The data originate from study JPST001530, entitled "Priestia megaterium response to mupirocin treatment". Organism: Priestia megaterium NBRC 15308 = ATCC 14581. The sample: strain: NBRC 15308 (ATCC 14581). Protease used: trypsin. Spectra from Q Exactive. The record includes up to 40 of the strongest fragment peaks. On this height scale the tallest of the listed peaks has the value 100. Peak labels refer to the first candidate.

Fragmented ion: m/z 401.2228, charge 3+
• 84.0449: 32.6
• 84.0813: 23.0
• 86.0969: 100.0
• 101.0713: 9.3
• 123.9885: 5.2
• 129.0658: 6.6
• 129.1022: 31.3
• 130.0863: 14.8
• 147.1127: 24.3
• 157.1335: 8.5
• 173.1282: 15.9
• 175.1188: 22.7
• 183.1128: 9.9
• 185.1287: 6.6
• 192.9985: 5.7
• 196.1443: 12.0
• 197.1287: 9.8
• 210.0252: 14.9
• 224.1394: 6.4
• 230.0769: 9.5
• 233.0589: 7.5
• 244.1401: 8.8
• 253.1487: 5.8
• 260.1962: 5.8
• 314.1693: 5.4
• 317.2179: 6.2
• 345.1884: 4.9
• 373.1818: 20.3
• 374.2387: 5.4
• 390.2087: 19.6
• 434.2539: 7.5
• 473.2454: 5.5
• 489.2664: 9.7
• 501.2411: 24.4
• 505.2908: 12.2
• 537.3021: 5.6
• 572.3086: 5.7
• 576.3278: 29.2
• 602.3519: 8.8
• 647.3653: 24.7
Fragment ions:
- 147.1127: y1 +K
- 260.1962: y2 +L
- 374.2387: y3 +N
- 489.2664: y4 +D
- 602.3519: y5 +L
- 244.1401: b2 +RS
- 373.1818: b3 +E
- 501.2411: b4 +Q
- 129.1022: y1-H2O
- 130.0863: y1-NH3
- 345.1884: a3
- 473.2454: a4
- 84.0449: Imm-E-H2O
- 84.0813: Imm-K-NH3
- 86.0969: Imm-L/I
- 101.0713: Imm-Q
Suggested sequence: RSEQVLDNLK (prob. 99%)
PTMs: none | Monoisotopic mass: 1200.6463 Da | Matched intensity: 56% | Bonds covered: 8 of 9 | Source protein: Protein IolS (iolS, A0A0B6AM42)